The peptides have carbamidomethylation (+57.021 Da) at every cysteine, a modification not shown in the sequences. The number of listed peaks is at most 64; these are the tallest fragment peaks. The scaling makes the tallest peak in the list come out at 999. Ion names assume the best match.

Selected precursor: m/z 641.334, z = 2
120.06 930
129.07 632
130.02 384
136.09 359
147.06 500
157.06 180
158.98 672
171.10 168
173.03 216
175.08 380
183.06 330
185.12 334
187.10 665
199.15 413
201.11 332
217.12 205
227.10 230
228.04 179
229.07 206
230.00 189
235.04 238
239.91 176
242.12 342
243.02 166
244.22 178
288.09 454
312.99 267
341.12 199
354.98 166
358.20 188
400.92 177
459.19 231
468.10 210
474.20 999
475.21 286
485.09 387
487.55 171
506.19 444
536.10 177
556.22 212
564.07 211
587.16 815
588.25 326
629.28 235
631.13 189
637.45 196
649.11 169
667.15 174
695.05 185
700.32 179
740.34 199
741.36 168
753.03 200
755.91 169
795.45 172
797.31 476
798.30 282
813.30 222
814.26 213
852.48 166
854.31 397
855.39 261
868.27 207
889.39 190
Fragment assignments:
ion	m/z
y1	175.08
y2	288.09
y3	474.20
y4	587.16
y5	700.32
y6	797.31
y7	854.31
b2	199.15
b3	312.99
b5	485.09
b7	695.05
y1-18	157.06
b5-17	468.10
b6-18	564.07
a2	171.10
Imm-W	158.98
y3 M+1	475.21
y4 M+1	588.25
y6 M+1	798.30
y7 M+1	855.39
Proposed peptides:
- (pyro)-QSNDGPILWIR - 99%
Theoretical neutral mass: 1280.6513 Da; Bonds covered: 9 of 10; Protein: Uncharacterized protein, isoform B (Dmel\CG10600, B7YZX6); Residues: 702-712; Protein's organism: Drosophila melanogaster; Observed mass: 1280.653 Da

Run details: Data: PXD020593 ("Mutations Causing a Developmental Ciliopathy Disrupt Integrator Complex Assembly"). Organisms in this study: Drosophila melanogaster and Homo sapiens. Sample details: strain: S2. Cleavage enzyme: trypsin. The data come from Orbitrap Fusion. MS2 resolution: low (0.5 m/z tolerance).